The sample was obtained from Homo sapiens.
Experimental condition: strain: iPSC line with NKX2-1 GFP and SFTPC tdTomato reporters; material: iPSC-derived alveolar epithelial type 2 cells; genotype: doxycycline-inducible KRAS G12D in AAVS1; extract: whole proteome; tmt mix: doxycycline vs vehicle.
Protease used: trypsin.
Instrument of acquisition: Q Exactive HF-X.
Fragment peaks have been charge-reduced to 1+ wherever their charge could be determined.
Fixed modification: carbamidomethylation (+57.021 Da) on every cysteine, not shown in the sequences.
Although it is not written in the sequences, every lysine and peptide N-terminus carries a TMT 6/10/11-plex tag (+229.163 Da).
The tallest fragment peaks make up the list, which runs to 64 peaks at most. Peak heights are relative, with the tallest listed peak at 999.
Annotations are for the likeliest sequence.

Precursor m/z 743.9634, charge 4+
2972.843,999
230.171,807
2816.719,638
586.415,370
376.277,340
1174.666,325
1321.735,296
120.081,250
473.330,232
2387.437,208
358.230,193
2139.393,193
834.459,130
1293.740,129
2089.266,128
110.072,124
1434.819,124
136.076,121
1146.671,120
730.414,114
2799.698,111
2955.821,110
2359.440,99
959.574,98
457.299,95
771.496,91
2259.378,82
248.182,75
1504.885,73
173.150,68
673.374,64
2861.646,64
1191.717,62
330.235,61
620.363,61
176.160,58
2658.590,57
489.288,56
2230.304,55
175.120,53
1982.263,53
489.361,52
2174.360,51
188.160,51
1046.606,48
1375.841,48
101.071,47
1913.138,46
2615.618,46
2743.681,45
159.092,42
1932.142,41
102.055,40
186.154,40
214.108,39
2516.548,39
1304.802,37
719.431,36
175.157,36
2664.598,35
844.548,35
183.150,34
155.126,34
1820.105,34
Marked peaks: 376.277 is y1 +K, 489.361 is y2 +I, 586.415 is y3 +P, 771.496 is y5 +GQ, 2139.393 is y13, 2516.548 is y16 +YVD, 2615.618 is y17 +V, 358.230 is b1 +Q, 457.299 is b2 +V, 620.363 is b3 +Y, 719.431 is b4 +V, 834.459 is b5 +D, 1191.717 is b6 +K, 1304.802 is b7 +L, 1375.841 is b8 +A, 1504.885 is b9 +E, 2089.266 is b12 +LKN, 2259.378 is b14 +LG, 2387.437 is b15 +Q, 330.235 is a1, 2359.440 is a15, 2972.843 is parent, 101.071 is imm. Q, 102.055 is imm. E, 136.076 is imm. Y, 230.171 is whole tag
Sequence: QVYVDKLAELKNLGQPIK
Certainty: secure, 99%
Competing matches: none in contention
Formula: C126[13C]16H238N28[15N]4O35
Theoretical neutral mass: 2971.8246 Da
Explained intensity: 53%
Cleavages seen: 15 of 17
Taxon: Homo sapiens